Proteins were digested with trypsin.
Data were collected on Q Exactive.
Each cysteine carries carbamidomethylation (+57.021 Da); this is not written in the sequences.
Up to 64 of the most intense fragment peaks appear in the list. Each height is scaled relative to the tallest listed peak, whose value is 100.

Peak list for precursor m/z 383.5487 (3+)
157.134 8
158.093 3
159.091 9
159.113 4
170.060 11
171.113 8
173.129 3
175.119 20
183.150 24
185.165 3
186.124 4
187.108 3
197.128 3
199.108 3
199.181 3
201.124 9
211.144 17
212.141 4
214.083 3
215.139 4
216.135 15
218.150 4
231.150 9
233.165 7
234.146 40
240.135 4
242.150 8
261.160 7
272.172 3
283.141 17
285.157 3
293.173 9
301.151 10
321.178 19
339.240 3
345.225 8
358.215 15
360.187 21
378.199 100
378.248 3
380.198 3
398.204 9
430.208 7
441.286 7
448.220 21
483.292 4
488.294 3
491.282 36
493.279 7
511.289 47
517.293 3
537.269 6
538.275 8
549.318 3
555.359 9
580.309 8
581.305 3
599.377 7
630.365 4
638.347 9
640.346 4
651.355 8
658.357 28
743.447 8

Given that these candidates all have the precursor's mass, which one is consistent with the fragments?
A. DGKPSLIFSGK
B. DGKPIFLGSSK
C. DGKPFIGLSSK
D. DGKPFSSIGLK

(B)
Ion matches (b and y): 2 for A, 9 for B, 6 for C and 3 for D.

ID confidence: 99%
Peaks accounted for: internal LG at 171.113, internal PI-CO at 183.150, internal GK at 186.124, internal PI at 211.144, y2-H2O at 216.135, internal IF-CO at 233.165, y2 at 234.146, internal IF at 261.160, b3-H2O at 283.141, b3 at 301.151, y3 at 321.178, internal KPI at 339.240, internal PIF at 358.215, y4-H2O at 360.187, y4 at 378.199, b4-H2O at 380.198, b4 at 398.204, a5 at 483.292, y5 at 491.282, b5-H2O at 493.279, b5 at 511.289, a6 at 630.365, y6 at 638.347, b6-H2O at 640.346, b6 at 658.357